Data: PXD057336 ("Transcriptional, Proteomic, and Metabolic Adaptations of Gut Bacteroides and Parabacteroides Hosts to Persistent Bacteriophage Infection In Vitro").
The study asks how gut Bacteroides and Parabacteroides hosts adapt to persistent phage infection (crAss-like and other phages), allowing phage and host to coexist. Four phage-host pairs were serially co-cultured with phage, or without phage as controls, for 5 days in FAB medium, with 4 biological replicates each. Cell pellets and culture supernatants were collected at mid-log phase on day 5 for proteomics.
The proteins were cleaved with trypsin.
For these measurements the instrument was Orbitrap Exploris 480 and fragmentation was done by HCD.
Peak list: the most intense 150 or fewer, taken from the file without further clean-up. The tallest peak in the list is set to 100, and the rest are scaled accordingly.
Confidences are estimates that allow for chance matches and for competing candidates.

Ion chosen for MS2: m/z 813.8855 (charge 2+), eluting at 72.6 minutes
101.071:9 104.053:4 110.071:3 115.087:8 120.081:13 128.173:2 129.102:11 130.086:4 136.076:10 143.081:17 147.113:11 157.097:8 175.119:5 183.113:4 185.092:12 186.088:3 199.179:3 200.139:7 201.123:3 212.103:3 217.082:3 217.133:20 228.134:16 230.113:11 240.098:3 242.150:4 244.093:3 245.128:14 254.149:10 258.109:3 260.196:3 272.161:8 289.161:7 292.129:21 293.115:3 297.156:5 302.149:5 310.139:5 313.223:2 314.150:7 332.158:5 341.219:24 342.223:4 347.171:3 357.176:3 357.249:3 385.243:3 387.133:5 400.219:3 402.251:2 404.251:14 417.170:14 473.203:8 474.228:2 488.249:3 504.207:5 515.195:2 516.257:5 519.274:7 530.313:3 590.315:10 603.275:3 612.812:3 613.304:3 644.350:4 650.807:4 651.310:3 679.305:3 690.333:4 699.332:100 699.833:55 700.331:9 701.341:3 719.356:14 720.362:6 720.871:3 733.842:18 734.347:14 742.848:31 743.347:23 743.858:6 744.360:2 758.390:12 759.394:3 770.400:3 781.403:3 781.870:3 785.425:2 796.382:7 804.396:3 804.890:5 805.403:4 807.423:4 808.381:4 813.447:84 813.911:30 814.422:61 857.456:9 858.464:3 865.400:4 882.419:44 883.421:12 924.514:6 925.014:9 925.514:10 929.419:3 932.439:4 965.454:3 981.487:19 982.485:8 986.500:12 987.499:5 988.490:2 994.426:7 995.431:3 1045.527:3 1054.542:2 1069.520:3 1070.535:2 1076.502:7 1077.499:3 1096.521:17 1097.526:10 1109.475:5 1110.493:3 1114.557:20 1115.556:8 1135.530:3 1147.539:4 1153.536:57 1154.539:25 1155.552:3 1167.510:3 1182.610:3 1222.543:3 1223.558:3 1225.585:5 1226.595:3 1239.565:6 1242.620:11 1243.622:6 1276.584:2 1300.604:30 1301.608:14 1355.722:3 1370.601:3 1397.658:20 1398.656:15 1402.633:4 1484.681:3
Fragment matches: 115.087: a2, 120.081: F immonium, 129.102: y1-H2O, 130.086: y1-NH3, 136.076: Y immonium, 143.081: b2, 147.113: y1, 157.097: int SP-CO, 183.113: int SI-H2O, 185.092: int SP, 201.123: int SI, 212.103: b3-H2O, 217.133: int PF-CO, 230.113: b3, 244.093: int ADG, 245.128: int PF, 260.196: y2, 293.115: int YE, 302.149: int PFG, 314.150: int SPF-H2O, 332.158: int SPF, 404.251: y4, 519.274: y5, 590.315: y6, 650.807: y12^2+, 651.310: y12^2+ 13C, 679.305: int PFGDVY, 690.333: y13-H2O^2+, 699.332: y13^2+, 699.833: y13^2+ 13C, 700.331: y13^2+ 13C2, 719.356: y7, 720.362: y7 13C, 733.842: y14-H2O^2+, 734.347: y14-H2O^2+ 13C, 742.848: y14^2+, 743.347: y14^2+ 13C, 865.400: y8-NH3, 882.419: y8, 883.421: y8 13C, 981.487: y9, 982.485: y9 13C, 1096.521: y10, 1097.526: y10 13C, 1135.530: y11-H2O, 1153.536: y11, 1154.539: y11 13C, 1155.552: y11 13C2, 1300.604: y12, 1301.608: y12 13C, 1397.658: y13, 1398.656: y13 13C, 1484.681: y14
Putative IDs:
1. AASPFGDVYEADGSIK (99%)
PTMs: none; Molecular formula: C72H107N17O26; Monoisotopic mass: 1625.7573 Da; Intensity explained: 54%; Bonds covered: 13 of 15; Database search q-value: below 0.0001; Measured neutral mass: 1625.756 Da; Order not fixed by the main ion series: G13-S14